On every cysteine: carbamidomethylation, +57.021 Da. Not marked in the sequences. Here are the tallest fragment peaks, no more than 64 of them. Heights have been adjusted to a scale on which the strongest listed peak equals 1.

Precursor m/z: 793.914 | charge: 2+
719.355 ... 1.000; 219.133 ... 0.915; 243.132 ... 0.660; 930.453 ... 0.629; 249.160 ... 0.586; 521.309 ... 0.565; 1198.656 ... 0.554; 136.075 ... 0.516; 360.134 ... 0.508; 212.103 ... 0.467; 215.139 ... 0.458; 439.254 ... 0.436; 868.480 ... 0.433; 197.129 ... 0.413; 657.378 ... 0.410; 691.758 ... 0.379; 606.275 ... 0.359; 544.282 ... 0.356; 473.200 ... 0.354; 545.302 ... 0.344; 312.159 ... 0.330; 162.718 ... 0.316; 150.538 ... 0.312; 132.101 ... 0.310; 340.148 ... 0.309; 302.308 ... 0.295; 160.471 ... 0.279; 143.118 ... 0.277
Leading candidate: FVCAQLPNPVLESI (prob. 0.90)
Formula: C72H115N17O21S
Bonds covered: 5 of 13
Species: Homo sapiens
Cleavage: one end was not made by the enzyme
Peaks accounted for: 132.101 is y1+, 219.133 is y2+, 360.134 is int(CAQ), 439.254 is int(PVLE), 521.309 is int(PNPVL), 606.275 is b5+, 657.378 is y6+, 719.355 is b6+, 868.480 is y8+, 930.453 is b8+

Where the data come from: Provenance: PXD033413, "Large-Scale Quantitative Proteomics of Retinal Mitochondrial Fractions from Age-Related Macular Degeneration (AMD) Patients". The sample material stems from Homo sapiens. Proteolytic enzyme: trypsin. MS used: Orbitrap Fusion Lumos.